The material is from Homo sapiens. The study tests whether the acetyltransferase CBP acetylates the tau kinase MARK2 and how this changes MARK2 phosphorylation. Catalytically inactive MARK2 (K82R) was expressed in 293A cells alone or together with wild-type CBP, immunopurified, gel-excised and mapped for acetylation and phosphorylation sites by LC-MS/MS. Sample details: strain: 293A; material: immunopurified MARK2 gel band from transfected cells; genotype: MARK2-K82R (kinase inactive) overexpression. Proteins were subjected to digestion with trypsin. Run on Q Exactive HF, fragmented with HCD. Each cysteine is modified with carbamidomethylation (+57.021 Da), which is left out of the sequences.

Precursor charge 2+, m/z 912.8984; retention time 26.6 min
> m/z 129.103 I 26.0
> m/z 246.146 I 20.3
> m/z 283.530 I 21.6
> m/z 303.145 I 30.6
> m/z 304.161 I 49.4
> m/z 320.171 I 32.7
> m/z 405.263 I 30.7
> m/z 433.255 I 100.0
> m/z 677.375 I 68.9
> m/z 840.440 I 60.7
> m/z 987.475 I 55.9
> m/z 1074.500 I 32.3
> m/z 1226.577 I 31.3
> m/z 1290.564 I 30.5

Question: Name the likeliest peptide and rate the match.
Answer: YRIPFYM(+15.99)STDCENL
Conf.: near certain

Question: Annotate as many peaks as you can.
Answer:
246.15	y2 +NL
320.17	b2 +YR
433.26	b3 +I
677.38	b5 +PF
840.44	b6 +Y
987.48	b7 +M(+15.99)
1074.50	b8 +S
303.15	b2-NH3
1226.58	b10-CH4SO
405.26	a3

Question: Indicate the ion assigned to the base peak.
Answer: The ion b3 accounts for m/z 433.255: the first 3 residues (YRI), charge 1+.

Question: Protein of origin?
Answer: Serine/threonine-protein kinase MARK1 (MARK1, Q9P0L2), residues 274 to 287 (not unique: other genes encoding it, 2).

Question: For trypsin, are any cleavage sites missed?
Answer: 1, on the C-terminal side of R2.